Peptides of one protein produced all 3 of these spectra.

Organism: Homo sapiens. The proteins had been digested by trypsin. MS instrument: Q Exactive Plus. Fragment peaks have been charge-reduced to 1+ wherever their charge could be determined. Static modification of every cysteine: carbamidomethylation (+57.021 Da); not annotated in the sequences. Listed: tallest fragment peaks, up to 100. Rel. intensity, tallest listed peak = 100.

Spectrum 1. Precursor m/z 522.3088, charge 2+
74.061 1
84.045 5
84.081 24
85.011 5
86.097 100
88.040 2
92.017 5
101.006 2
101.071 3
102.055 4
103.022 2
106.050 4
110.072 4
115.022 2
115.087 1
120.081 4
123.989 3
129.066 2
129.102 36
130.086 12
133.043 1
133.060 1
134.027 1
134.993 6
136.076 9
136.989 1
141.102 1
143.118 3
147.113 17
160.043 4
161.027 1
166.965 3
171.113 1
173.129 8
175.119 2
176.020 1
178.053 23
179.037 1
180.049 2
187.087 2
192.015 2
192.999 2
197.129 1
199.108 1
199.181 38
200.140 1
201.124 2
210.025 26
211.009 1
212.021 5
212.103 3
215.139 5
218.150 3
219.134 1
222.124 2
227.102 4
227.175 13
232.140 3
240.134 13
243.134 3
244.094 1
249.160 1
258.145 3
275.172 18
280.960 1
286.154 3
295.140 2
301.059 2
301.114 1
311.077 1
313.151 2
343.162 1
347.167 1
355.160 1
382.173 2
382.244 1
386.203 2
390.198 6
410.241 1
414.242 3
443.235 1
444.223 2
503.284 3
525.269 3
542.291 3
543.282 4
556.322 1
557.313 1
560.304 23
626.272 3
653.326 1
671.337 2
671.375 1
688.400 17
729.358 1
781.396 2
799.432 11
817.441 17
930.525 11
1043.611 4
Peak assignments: y1 147.113, y2 218.150, y3 275.172, y4 390.198, y5 503.284, y6 560.304, y7 688.400, y8 817.441, y9 930.525, b2 227.175, y1-H2O 129.102, y1-NH3 130.086, y2-H2O 200.140, y2-NH3 201.124, y3-NH3 258.145, y6-H2O 542.291, y6-NH3 543.282, y7-NH3 671.375, y8-H2O 799.432, a2 199.181, precursor 1043.611, internal GA-CO 101.071, internal GA 129.066, internal GL-CO 143.118, internal GL 171.113, internal LE-CO 215.139, internal LE 243.134, internal DGA 244.094, internal GLDG 343.162, immonium E-H2O 84.045, immonium K-NH3 84.081, immonium L/I 86.097, immonium D 88.040, immonium E 102.055
Likeliest peptide: LLEKGLDGAK
Confidence: 99%

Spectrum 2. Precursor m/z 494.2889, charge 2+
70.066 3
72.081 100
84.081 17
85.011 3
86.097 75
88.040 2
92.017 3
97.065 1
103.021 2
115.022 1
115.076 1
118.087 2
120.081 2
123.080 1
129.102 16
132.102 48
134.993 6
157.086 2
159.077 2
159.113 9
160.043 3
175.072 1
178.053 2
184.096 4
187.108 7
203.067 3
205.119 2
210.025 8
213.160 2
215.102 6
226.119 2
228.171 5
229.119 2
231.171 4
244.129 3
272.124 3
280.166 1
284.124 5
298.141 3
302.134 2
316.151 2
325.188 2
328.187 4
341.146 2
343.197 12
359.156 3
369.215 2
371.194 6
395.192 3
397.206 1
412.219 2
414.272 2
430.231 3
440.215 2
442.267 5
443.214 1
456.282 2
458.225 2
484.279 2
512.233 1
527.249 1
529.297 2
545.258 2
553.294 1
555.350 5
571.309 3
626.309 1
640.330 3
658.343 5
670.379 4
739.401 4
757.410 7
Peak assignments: y1 132.102, y2 231.171, b2 228.171, b3 343.197, b4 442.267, b5 555.350, b6 670.379, b7 757.410, y2-H2O 213.160, b3-H2O 325.188, b7-H2O 739.401, a4 414.272, internal SV-CO 159.113, internal DS-CO 175.072, internal SV 187.108, internal DS 203.067, internal DV 215.102, internal LD 229.119, internal KD 244.129, internal DSV-H2O 284.124, internal LDS-H2O 298.141, internal DSV 302.134, internal LDS 316.151, internal DVL 328.187, internal DVLD 443.214, internal KDVL 456.282, immonium V 72.081, immonium K-NH3 84.081, immonium L/I 86.097, immonium D 88.040
Likeliest peptide: VKDVLDSVL
Confidence: 99%

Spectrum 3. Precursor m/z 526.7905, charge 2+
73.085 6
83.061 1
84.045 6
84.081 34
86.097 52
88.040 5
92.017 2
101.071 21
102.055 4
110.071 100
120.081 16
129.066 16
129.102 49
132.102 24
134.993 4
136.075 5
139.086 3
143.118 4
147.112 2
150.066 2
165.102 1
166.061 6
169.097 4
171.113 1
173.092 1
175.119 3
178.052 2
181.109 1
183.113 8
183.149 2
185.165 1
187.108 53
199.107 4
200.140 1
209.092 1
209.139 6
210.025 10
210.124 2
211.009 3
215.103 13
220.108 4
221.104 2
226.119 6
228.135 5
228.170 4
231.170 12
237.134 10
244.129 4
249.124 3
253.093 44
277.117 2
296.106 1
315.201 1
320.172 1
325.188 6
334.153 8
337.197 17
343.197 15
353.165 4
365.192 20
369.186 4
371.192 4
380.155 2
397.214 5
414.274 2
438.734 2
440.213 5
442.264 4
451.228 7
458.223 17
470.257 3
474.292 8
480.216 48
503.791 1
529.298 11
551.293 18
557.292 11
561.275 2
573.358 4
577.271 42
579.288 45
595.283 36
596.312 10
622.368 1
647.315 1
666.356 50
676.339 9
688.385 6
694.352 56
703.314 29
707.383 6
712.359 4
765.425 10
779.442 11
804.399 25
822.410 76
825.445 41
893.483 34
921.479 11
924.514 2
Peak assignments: y1 132.102, y2 231.170, y4 474.292, y5 573.358, y6 688.385, y7 825.445, y8 924.514, b2 129.066, b3 228.135, b4 365.192, b5 480.216, b6 579.288, b7 707.383, b8 822.410, b9 921.479, b3-H2O 210.124, b6-H2O 561.275, b8-H2O 804.399, a2 101.071, a3 200.140, a4 337.197, a6 551.293, a9 893.483, internal AV-CO 143.118, internal AV 171.113, internal DV-CO 187.108, internal VH-CO 209.139, internal DV 215.103, internal VK 228.170, internal VH 237.134, internal KD 244.129, internal HD 253.093, internal DVK 343.197, internal VKDV 442.264, internal VHDV 451.228, internal DVKD 458.223, immonium K-NH3 84.081, immonium L/I 86.097, immonium D 88.040, immonium H 110.071
Likeliest peptide: GAVHDVKDVL
Confidence: 99%

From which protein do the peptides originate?
Dermcidin (DCD, P81605).

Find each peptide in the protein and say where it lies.
LLEKGLDGAK (65-74), GAVHDVKDVL (97-106), VKDVLDSVL (102-110).

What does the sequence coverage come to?
That is 24 of 110 residues, so 22%.